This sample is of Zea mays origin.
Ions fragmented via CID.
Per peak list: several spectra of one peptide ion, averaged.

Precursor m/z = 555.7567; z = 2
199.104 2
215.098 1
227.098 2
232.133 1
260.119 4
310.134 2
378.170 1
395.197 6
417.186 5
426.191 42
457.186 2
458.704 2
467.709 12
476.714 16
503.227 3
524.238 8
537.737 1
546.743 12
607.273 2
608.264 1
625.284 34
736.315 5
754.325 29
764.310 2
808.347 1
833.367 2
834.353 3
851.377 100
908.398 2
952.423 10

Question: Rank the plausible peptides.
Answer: SATPETEYGR - 99%

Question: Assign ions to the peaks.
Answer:
199.104  internal TP
227.098  internal PE
232.133  y2
260.119  b3
378.170  y3-NH3
395.197  y3
417.186  y7-H2O++
426.191  y7++
457.186  internal PETE
467.709  y8-H2O++
476.714  y8++
503.227  y9-H2O++
524.238  y4
546.743  prec-H2O++
607.273  y5-H2O
608.264  y5-NH3
625.284  y5
736.315  y6-H2O
754.325  y6
833.367  y7-H2O
834.353  y7-NH3
851.377  y7
952.423  y8

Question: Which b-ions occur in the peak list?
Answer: b3.